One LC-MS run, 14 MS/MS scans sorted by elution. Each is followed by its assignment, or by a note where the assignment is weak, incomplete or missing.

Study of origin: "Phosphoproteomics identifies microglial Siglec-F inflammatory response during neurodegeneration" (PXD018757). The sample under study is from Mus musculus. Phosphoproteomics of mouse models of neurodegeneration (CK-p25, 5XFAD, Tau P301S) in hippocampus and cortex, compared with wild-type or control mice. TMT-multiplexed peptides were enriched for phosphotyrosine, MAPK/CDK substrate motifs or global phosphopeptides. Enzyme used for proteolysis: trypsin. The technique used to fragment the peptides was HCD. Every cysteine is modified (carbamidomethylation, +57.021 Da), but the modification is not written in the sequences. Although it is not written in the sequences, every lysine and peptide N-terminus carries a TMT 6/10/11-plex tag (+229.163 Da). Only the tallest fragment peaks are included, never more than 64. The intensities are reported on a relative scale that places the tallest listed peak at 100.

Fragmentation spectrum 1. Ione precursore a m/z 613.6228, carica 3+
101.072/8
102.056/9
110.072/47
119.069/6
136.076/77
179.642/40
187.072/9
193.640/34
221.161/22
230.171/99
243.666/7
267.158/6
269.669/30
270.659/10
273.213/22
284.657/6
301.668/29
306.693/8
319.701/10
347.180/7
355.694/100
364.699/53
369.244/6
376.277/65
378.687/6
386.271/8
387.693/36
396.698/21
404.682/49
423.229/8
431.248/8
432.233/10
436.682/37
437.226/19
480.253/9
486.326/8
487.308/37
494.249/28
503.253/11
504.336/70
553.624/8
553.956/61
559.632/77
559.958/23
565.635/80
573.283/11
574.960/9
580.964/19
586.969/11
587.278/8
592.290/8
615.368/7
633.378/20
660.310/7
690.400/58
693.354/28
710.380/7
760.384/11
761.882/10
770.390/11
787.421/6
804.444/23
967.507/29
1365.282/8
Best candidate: RM[Oxidation]S[Phospho]GDYNGEQK
How sure: 99%
Close rivals: none in contention
Formula: C67[13C]8H122N19[15N]2O28PS
Mass error: +1.6 ppm
Assignments: immonium Q (101.072); immonium E (102.056); immonium Y (136.076); b1^2 (193.640); tag ion (230.171); b2^2 (267.158); b3-H3PO4^2 (301.668); y1 (376.277); b1 (386.271); b5-H3PO4^2 (387.693); b5^2 (436.682); y2-H2O (486.326); y2-NH3 (487.308); y2 (504.336); parent-H3PO4^3 (580.964); parent-CH4SO^3 (592.290); y3-H2O (615.368); y3 (633.378); y4 (690.400); y5-NH3 (787.421); y5 (804.444); y6 (967.507)

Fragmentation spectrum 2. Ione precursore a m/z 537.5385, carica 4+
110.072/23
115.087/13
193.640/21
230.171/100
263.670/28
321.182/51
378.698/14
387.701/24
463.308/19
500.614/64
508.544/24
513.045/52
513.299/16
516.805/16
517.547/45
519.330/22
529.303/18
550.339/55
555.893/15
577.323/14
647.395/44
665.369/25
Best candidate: RAS[Phospho]DDGKLTDSSK
How sure: 99%
Close rivals: none in contention
Formula: C78[13C]12H155N21[15N]3O33P
Mass error: +0.4 ppm
Assignments: b1^2 (193.640); tag ion (230.171); b3-H3PO4^2 (263.670); b4-H3PO4^2 (321.182); b5-H3PO4^2 (378.698); y2 (463.308); parent-H3PO4^4 (513.045); parent-H3PO4^4 iso1 (513.299); y3 (550.339); y8^2 (647.395); y4 (665.369)

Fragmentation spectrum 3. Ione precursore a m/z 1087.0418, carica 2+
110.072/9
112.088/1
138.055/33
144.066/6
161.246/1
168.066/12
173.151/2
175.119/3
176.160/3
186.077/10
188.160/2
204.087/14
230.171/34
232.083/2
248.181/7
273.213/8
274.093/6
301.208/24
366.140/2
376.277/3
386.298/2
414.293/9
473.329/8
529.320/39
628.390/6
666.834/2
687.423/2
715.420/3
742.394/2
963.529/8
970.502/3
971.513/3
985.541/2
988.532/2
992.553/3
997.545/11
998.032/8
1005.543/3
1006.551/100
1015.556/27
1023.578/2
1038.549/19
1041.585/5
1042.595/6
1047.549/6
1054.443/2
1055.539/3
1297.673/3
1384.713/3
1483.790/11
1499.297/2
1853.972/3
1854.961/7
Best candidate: ALDVSAS[Phospho]DEEM[Oxidation]ARPK
How sure: 95%
Close rivals: ALDVS[Phospho]ASDEEM[Oxidation]ARPK (prob. 5%)
The site of the modification is ambiguous.
Formula: C82[13C]8H152N21[15N]2O34PS
Mass error: +6.9 ppm
Assignments for the leading candidate: immonium R-NH3 (112.088); tag ion (230.171); a1 (273.213); b1 (301.208); y1 (376.277); a2 (386.298); b2 (414.293); y2 (473.329); b3 (529.320); b4 (628.390); a5 (687.423); b5 (715.420); b8-H3PO4 (970.502); b8-H3PO4 iso1 (971.513); y7-CH4SO (1041.585); y7-CH4SO iso1 (1042.595)

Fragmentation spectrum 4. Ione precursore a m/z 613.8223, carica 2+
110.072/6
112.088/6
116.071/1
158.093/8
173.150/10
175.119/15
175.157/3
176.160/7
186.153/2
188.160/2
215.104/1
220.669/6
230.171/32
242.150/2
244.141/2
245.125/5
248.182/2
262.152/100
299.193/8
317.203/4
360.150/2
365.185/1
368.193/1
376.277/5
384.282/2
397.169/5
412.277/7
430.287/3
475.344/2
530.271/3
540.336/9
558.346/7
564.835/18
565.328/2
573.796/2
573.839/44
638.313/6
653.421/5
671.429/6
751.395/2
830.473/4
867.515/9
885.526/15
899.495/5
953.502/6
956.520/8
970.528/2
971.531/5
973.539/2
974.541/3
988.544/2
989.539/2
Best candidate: S[Phospho]LQLVDSR
How sure: 99%
Close rivals: none in contention
Formula: C46[13C]4H89N13[15N]O19P
Mass error: +2.4 ppm
Assignments: immonium R-NH3 (112.088); y1-NH3 (158.093); y1 (175.119); internal-VD (215.104); tag ion (230.171); internal-LQ (242.150); y2-H2O (244.141); y2-NH3 (245.125); y2 (262.152); y3-NH3 (360.150); b1 (397.169); b2-H3PO4 (412.277); b3-H3PO4 (540.336); parent-H3PO4^2 (564.835); b3 (638.313); b4-H3PO4 (653.421); b4 (751.395); y7 (830.473); b6-H3PO4 (867.515)

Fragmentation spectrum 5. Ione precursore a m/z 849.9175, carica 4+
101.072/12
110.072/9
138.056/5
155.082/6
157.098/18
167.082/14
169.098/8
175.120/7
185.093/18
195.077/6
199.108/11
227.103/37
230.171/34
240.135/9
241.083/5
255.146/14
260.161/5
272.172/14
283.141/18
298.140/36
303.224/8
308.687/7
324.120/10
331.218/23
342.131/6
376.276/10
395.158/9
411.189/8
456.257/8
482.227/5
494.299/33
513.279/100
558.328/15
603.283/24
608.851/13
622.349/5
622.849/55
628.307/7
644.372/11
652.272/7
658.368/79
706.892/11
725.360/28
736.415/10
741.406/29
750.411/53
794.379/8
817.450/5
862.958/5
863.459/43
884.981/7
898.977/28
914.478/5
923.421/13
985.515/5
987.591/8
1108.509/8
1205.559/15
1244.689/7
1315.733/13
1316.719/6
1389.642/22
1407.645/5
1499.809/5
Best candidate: TPSKDQEAPSPEALPSPGQES[Phospho]PDGPSPR
How sure: 99%
Close rivals: none in contention
Formula: C136[13C]8H229N36[15N]2O54P
Mass error: +3.6 ppm
Assignments: immonium Q (101.072); internal-PG (155.082); internal-PS-CO (157.098); internal-PS-H2O (167.082); internal-AP (169.098); y1 (175.120); internal-PS (185.093); internal-PE-CO (199.108); internal-PE (227.103); tag ion (230.171); y2-NH3 (255.146); y2 (272.172); internal-PGQ (283.141); internal-EAP (298.140); a1 (303.224); b1 (331.218); internal-PSPE (411.189); y4 (456.257); internal-PSPEA (482.227); b5^2 (494.299); y5 (513.279); b6^2 (558.328); y12-H3PO4^2 (603.283); b7^2 (622.849); y6 (628.307); y12^2 (652.272); b8^2 (658.368); b9^2 (706.892); y7 (725.360); b10-H2O^2 (741.406); b10^2 (750.411); y8-H3PO4 (794.379); b12^2 (863.459); b13^2 (898.977); internal-PSKDQE (914.478); y9-H3PO4 (923.421); b5 (987.591); y11-H3PO4 (1108.509); y12-H3PO4 (1205.559); b7 (1244.689); b8 (1315.733); y14-H3PO4 (1389.642); b10 (1499.809)

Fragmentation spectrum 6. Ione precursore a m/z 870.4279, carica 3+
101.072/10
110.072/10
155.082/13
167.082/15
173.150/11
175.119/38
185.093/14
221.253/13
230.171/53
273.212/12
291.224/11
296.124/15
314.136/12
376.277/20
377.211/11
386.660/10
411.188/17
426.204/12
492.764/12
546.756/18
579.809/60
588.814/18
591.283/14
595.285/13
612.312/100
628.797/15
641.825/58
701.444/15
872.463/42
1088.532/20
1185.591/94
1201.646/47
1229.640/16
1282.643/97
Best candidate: ARSTGS[Phospho]ASTAGAPPSELFPGPGER
How sure: 25%
Close rivals: ARSTGSAS[Phospho]TAGAPPSELFPGPGER (prob. 20%); ARS[Phospho]TGSASTAGAPPSELFPGPGER (prob. 15%); ARSTGSAST[Phospho]AGAPPSELFPGPGER (prob. 15%)
The site of the modification is ambiguous.
Assignments for the leading candidate: internal-PG (155.082); internal-PS-H2O (167.082); y1 (175.119); internal-PS (185.093); tag ion (230.171); a1 (273.212); internal-PSE-H2O (296.124); internal-PSE (314.136); internal-PPSE (411.188); b6-H2O^2 (426.204); b11-H3PO4^2 (579.809); b10-H2O^2 (591.283); y6-NH3 (595.285); y6 (612.312); b11^2 (628.797); y12^2 (641.825); y8 (872.463); y10 (1088.532); y11 (1185.591); b12-H3PO4 (1229.640); y12 (1282.643)

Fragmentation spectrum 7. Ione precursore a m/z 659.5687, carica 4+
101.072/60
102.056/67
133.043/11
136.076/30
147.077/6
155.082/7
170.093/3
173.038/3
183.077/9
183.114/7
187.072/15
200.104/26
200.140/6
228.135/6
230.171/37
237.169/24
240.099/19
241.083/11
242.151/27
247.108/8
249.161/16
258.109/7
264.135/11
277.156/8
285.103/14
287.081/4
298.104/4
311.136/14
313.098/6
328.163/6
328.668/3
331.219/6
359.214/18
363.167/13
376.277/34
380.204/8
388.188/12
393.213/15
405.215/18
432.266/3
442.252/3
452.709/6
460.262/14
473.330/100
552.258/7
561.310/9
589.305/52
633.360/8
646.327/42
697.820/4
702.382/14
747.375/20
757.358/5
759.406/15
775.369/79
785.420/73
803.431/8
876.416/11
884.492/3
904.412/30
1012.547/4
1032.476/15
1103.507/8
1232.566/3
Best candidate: ETEGEEQAQYLQVTS[Phospho]CPK
How sure: 90%
Close rivals: ETEGEEQAQYLQVT[Phospho]SCPK (prob. 10%)
The site of the modification is ambiguous.
Formula: C103[13C]8H178N25[15N]2O42PS
Mass error: +6.3 ppm
Assignments for the leading candidate: immonium Q (101.072); immonium E (102.056); immonium C(cam) (133.043); immonium Y (136.076); internal-EG (187.072); internal-QA (200.104); internal-QV-CO (200.140); internal-QV (228.135); tag ion (230.171); y2^2 (237.169); internal-EQ-H2O (240.099); internal-LQ (242.151); internal-YL-CO (249.161); internal-EQ (258.109); internal-YL (277.156); internal-QAQ (328.163); a1 (331.219); b1 (359.214); internal-AQY (363.167); y1 (376.277); internal-QYL (405.215); a2 (432.266); b2-H2O (442.252); b2 (460.262); y2 (473.330); a3 (561.310); b3 (589.305); y3 (633.360); b4 (646.327); y4-H3PO4 (702.382); a5 (747.375); b5-H2O (757.358); b5 (775.369); y5-H3PO4 (803.431); a6 (876.416); b6 (904.412); b7 (1032.476); b8 (1103.507)

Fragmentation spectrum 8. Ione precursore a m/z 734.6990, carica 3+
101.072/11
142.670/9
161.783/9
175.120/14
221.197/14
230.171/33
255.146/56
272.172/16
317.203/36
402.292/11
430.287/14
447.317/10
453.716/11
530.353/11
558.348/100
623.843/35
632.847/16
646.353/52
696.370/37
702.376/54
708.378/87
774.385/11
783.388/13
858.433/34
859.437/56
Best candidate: SLQPPPGRS[Phospho]DPDLSSSPR
How sure: 90%
Close rivals: none in contention
Formula: C87[13C]4H150N26[15N]O34P
Mass error: +3.2 ppm
Assignments: immonium Q (101.072); y1 (175.120); tag ion (230.171); y2-NH3 (255.146); y2 (272.172); b1 (317.203); a2 (402.292); b2 (430.287); a3 (530.353); b3 (558.348); b10-H3PO4^2 (623.843); y6 (646.353); y8 (858.433)

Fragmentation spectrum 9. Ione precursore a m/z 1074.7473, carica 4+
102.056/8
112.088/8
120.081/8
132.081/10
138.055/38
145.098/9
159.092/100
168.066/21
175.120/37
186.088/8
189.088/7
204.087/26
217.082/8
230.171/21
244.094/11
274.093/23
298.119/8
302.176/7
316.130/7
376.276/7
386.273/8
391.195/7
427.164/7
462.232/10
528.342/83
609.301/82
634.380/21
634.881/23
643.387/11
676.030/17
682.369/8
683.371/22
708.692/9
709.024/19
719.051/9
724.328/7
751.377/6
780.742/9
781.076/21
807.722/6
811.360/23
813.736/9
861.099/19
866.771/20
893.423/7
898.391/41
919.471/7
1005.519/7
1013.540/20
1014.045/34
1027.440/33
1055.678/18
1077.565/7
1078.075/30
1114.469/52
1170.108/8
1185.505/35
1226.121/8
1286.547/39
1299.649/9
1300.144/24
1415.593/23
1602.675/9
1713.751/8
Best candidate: RTAAKS[Phospho]PDLSNQNSDQANEEWETASESSDFASER
How sure: 95%
Close rivals: none in contention
Formula: C168[13C]8H274N49[15N]2O72P
Mass error: +7.2 ppm
Assignments: immonium E (102.056); immonium R-NH3 (112.088); immonium F (120.081); immonium W (159.092); y1 (175.120); internal-AN (186.088); internal-SE-CO (189.088); internal-SE (217.082); tag ion (230.171); internal-DQ (244.094); internal-EW-H2O (298.119); internal-EW (316.130); b1 (386.273); y3 (391.195); y4 (462.232); b6-H3PO4^2 (528.342); y5 (609.301); b8-H3PO4^2 (634.380); b8-H3PO4^2 iso1 (634.881); b8^2 (683.371); b15^3 (708.692); b15^3 iso1 (709.024); y6 (724.328); b16^3 (751.377); y7 (811.360); y8 (898.391); b15-H3PO4^2 (1013.540); b15-H3PO4^2 iso1 (1014.045); y9 (1027.440); b6-H3PO4 (1055.678); b16-H3PO4^2 (1077.565); y10 (1114.469); b18-H3PO4^2 (1170.108); y11 (1185.505); y12 (1286.547); y13 (1415.593)

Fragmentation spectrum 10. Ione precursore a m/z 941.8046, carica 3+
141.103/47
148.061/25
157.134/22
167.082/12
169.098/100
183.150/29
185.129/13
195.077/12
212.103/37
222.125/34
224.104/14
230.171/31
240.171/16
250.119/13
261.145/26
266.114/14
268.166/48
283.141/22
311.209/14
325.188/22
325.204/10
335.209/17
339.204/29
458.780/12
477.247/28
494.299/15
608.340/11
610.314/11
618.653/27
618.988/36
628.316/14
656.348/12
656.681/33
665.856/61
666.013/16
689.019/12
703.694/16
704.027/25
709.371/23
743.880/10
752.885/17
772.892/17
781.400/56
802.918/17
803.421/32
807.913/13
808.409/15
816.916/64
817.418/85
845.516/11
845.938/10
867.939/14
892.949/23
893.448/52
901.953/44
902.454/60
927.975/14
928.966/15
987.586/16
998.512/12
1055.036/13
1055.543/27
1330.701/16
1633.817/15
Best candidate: EKEAAGGNDSSGATS[Phospho]PINPAVALE
How sure: 85%
Close rivals: EKEAAGGNDSSGAT[Phospho]SPINPAVALE (prob. 10%)
The site of the modification is ambiguous.
Formula: C110[13C]8H194N29[15N]2O46P
Mass error: +6.3 ppm
Assignments for the leading candidate: y1 (148.061); tag ion (230.171); y2 (261.145); internal-PAV (268.166); internal-NPA (283.141); internal-PIN (325.188); internal-PAVA (339.204); b4^2 (458.780); b5^2 (494.299); b8^2 (608.340); b9^2 (665.856); b10^2 (709.371); b11-H2O^2 (743.880); b11^2 (752.885); b12-NH3^2 (772.892); b12^2 (781.400); b13-H2O^2 (807.913); b13-NH3^2 (808.409); b13^2 (816.916); b13^2 iso1 (817.418); b3 (845.516); b15-H3PO4^2 (901.953); b15-H3PO4^2 iso1 (902.454); b5 (987.586); b9 (1330.701)

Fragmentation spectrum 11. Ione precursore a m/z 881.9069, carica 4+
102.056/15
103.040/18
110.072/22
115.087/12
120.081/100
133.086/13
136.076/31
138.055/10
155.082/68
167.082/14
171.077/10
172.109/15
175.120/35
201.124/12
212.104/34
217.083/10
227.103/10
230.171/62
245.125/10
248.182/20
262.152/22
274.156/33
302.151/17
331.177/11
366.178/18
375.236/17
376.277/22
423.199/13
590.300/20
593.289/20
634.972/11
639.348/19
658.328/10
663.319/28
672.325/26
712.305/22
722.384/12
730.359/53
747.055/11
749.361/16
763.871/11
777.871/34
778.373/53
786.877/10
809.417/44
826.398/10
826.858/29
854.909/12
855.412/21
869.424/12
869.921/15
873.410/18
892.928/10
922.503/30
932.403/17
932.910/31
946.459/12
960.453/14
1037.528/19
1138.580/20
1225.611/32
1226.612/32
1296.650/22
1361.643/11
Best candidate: GSSEAS[Phospho]PSRDASPGGPGGPGFASTDISM[Oxidation]YTLSR
How sure: 85%
Close rivals: none in contention
Formula: C141[13C]4H228N40[15N]O57PS
Mass error: +6.2 ppm
Assignments: immonium E (102.056); immonium F (120.081); immonium Y (136.076); y1 (175.120); internal-PGG (212.104); tag ion (230.171); y2-NH3 (245.125); y2 (262.152); internal-PGF (302.151); internal-PGGPG (366.178); y3 (375.236); internal-PGGPGG (423.199); b4 (590.300); b10-H3PO4^2 (593.289); y5 (639.348); b12-H3PO4^2 (672.325); b12-H2O^2 (712.305); y6-CH4SO (722.384); b6-H3PO4 (730.359); b14-H3PO4^2 (749.361); b15-H3PO4^2 (777.871); b15-H3PO4^2 iso1 (778.373); y7-CH4SO (809.417); b16-H3PO4^2 (826.398); b15^2 (826.858); b17-H3PO4^2 (854.909); y7-H2O (855.412); y7 (873.410); y8-CH4SO (922.503); b18^2 (932.403); b18^2 iso1 (932.910); b20-H3PO4^2 (960.453); y9-CH4SO (1037.528); y10-CH4SO (1138.580); y11-CH4SO (1225.611); y11-CH4SO iso1 (1226.612); y12-CH4SO (1296.650)

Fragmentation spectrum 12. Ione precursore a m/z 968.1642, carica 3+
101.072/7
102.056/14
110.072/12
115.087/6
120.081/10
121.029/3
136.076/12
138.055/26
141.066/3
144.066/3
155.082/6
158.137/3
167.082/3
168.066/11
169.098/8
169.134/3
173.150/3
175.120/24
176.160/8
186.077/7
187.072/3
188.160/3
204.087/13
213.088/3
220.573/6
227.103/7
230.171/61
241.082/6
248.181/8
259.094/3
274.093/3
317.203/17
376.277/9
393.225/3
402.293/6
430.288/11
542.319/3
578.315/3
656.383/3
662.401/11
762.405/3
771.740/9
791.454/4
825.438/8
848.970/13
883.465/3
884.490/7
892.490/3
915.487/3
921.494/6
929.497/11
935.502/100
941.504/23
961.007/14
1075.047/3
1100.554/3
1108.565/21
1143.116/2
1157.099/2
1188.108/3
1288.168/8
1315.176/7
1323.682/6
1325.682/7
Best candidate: SLPELDRDKS[Phospho]DSETEGLVFAR
How sure: 99%
Close rivals: none in contention
Formula: C116[13C]8H203N30[15N]2O45P
Mass error: +6.2 ppm
Assignments: immonium E (102.056); immonium F (120.081); y1 (175.120); internal-EG (187.072); internal-PE (227.103); tag ion (230.171); b1 (317.203); y3 (393.225); a2 (402.293); b2 (430.288); b8^2 (578.315); b4 (656.383); y6 (662.401); y13-H3PO4^2 (825.438); b11-H3PO4^2 (848.970); b6 (884.490); y8 (892.490); parent-H3PO4^3 (935.502); y15-H3PO4^2 (961.007); y17-H3PO4^2 (1075.047); b16-H3PO4^2 (1100.554); y10 (1108.565); b17-H3PO4^2 (1157.099); y19-H3PO4^2 (1188.108)

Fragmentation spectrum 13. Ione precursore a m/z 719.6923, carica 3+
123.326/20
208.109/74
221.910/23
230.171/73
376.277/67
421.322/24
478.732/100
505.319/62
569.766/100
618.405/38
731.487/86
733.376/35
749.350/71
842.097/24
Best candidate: EDTSSCS[Phospho]PPGVLLEK
How sure: 85%
Close rivals: none in contention
Formula: C83[13C]8H152N19[15N]2O34PS
Mass error: +3.4 ppm
Assignments: tag ion (230.171); y1 (376.277); y2 (505.319); y3 (618.405); y4 (731.487); b5 (749.350)

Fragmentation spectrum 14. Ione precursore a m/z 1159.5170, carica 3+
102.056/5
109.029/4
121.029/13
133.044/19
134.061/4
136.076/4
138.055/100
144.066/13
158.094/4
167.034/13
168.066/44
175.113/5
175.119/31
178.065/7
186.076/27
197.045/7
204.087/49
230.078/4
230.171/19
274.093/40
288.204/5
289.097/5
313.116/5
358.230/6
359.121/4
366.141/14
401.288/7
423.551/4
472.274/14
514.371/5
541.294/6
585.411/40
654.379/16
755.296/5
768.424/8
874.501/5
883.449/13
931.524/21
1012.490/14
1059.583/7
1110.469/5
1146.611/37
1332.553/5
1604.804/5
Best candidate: QNS[Phospho]LNDECCQSDLEDNVSQGSSDALLLR
How sure: 99%
Close rivals: none in contention
Formula: C132[13C]4H224N40[15N]O59PS2
Mass error: +6.3 ppm
Assignments: immonium E (102.056); immonium C(cam) (133.044); y1-NH3 (158.094); y1 (175.119); tag ion (230.171); y2 (288.204); b1 (358.230); internal-NDE (359.121); y3 (401.288); b2 (472.274); y4 (514.371); b3-H3PO4 (541.294); y5 (585.411); b4-H3PO4 (654.379); b5-H3PO4 (768.424); y8 (874.501); b6-H3PO4 (883.449); y9 (931.524); b7-H3PO4 (1012.490); y10 (1059.583); b7 (1110.469); y11 (1146.611); b9-H3PO4 (1332.553)